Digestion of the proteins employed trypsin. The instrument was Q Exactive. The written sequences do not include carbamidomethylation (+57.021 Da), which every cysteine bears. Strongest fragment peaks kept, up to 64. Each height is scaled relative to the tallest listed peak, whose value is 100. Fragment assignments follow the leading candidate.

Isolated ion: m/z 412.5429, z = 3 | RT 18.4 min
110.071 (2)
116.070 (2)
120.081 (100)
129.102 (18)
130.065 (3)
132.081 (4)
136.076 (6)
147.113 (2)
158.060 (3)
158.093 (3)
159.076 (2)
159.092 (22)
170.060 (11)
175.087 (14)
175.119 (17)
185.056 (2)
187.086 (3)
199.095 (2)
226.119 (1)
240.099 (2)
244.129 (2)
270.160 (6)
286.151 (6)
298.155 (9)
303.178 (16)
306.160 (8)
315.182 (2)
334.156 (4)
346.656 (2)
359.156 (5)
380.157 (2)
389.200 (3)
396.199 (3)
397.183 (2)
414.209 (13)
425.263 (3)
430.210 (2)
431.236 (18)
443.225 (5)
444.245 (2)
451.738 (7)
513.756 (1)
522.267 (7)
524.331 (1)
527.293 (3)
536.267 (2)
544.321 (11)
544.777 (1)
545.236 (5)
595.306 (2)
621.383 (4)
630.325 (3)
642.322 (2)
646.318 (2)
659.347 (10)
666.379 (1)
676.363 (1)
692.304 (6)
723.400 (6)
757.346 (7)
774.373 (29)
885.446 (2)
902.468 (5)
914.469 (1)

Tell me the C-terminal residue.
Residue: arginine (R).

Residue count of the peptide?
A total of 9 residues.

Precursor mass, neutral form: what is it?
In daltons, 1234.607, from (m/z − 1.00728) × 3.

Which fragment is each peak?
120.08 → immonium F
158.09 → y1-NH3
159.09 → immonium W
175.12 → y1
244.13 → int(KD)
286.15 → y2-NH3
303.18 → y2
306.16 → a2
315.18 → int(WK)
334.16 → b2
346.66 → b5++
359.16 → int(KDD)
414.21 → y3-NH3
430.21 → int(WKD)
431.24 → y3
443.23 → y7-NH3++
451.74 → y7++
527.29 → y4-NH3
536.27 → y8-NH3++
544.32 → y4
544.78 → y8++
545.24 → int(WKDD)
642.32 → y5-NH3
659.35 → y5
692.30 → b5
757.35 → y6-NH3
774.37 → y6
885.45 → y7-NH3
902.47 → y7

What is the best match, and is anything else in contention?
FWKDDLQQR (confidence 99%)

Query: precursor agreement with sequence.
Taking 412.5438 as the calculated m/z, the error equals -2.1 ppm.

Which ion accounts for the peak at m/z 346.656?
Identity of m/z 346.656: b5++ - the first 5 residues (FWKDD), charge 2+.